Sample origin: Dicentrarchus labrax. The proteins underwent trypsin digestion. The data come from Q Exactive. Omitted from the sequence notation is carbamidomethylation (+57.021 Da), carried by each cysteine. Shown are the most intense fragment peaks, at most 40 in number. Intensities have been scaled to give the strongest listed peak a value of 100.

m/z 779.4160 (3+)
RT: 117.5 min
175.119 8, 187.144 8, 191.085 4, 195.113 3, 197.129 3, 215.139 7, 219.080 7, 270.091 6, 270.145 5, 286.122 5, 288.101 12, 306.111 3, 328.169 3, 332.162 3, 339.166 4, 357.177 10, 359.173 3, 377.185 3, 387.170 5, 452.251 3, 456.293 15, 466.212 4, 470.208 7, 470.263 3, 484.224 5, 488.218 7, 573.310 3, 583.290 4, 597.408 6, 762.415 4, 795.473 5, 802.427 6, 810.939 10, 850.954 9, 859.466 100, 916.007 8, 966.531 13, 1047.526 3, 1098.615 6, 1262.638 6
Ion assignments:
175.119	y1
187.144	internal TI-28
191.085	a2
195.113	internal PP
197.129	internal TI-18
215.139	internal TI
219.080	b2
288.101	b3-18
306.111	b3
387.170	b4-18
456.293	y4
488.218	b5-18
762.415	y13(2+)
795.473	y7
802.427	y14-17(2+)
810.939	y14(2+)
850.954	y15-17(2+)
859.466	y15(2+)
916.007	y16(2+)
966.531	y17(2+)
Suggested sequence: MSSVTIPPPACMLRPLEAPLR [high, 99%]
Mods: only the fixed ones
Chemical formula: C102H174N28O28S3
Mass error: +2.0 ppm
Explained intensity: 72%
Bonds covered: 10 of 20
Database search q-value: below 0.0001
Observed mass: 2335.226 Da
Stretches of unproven order: M1-S2, P9-R14, P15-E17, A18-L20